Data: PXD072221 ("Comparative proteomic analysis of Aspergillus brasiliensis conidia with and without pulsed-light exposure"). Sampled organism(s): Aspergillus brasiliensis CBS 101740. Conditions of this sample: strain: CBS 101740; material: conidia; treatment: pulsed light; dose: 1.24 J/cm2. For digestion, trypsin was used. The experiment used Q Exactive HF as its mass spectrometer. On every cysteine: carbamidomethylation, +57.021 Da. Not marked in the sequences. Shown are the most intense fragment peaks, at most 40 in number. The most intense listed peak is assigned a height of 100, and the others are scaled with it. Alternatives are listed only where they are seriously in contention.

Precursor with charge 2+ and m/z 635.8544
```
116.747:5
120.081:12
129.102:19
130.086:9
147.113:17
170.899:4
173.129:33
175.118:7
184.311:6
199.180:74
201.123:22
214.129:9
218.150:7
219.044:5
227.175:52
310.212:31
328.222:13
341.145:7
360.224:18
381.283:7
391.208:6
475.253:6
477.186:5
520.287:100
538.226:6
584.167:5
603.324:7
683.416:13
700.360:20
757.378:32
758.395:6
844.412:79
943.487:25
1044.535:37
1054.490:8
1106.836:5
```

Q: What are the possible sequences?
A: ILTVSGPQDAAAK (0.99)

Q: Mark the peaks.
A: 844.412 [y9], 199.180 [a2], 227.175 [b2], 1044.535 [y11], 757.378 [y8], 310.212 [b3-H2O], 943.487 [y10], 201.123 [y2-NH3], 700.360 [y7], 129.102 [y1-H2O], 360.224 [y4], 147.113 [y1], 328.222 [b3], 130.086 [y1-NH3], 218.150 [y2], 341.145 [int. PQD], 475.253 [y5]

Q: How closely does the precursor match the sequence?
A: From the calculated m/z, 635.8537, an error of +1.1 ppm follows.

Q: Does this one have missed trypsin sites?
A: There are none.

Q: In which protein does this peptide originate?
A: K Homology domain-containing protein (ASPBRDRAFT_142001, A0A1L9V1K4), residues 154 to 166.

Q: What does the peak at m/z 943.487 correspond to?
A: That peak, m/z 943.487, is y10: the last 10 residues (VSGPQDAAAK), charge 1+.